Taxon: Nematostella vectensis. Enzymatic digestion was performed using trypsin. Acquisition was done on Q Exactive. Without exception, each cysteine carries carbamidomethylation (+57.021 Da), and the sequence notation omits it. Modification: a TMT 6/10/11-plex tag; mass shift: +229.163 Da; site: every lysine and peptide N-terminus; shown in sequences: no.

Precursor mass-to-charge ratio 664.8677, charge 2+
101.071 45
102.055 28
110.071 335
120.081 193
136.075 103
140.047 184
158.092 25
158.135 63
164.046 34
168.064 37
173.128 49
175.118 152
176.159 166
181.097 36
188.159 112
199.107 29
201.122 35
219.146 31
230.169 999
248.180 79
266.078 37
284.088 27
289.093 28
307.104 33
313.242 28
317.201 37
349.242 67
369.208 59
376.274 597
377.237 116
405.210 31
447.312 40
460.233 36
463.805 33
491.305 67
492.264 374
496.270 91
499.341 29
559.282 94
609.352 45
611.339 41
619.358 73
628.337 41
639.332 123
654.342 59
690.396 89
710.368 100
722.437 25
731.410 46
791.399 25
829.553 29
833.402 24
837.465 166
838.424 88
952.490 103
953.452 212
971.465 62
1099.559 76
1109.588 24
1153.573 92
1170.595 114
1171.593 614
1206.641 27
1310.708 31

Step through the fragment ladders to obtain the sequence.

Precursor at m/z 664.8677 and 2+, hence neutral mass 1327.721 Da.

The y series is read from the C-terminus and starts from water plus a proton (19.018):
y1 376.274: +357.256 = K(+229.16)
y2 491.305: +115.031 = D
y3 619.358: +128.053 = Q
y4 690.396: +71.038 = A
y5 837.465: +147.069 = F
y6 952.490: +115.025 = D
Difference between MH+ and the last y ion: 376.24 = F with the terminal +229.16

b series read N-terminus first; origin at a proton (1.007):
b1 377.237: +376.230 = F with the terminal +229.16
b2 492.264: +115.027 = D
b3 639.332: +147.068 = F
b4 710.368: +71.036 = A
b5 838.424: +128.056 = Q
b6 953.452: +115.028 = D
Interval from the last b ion to the full peptide (MH+ less H2O): 357.27 = K(+229.16)

The match is the peptide FDFAQDK. Its calculated mass is 1327.718 Da.

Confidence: secure
Peak annotations:
immonium Q 101.071
immonium F 120.081
cleaved tag 230.169
a1 349.242
y1 376.274
b1 377.237
y2 491.305
b2 492.264
a3 611.339
y3 619.358
b3 639.332
y4 690.396
b4 710.368
y5 837.465
b5 838.424
y6 952.490
b6 953.452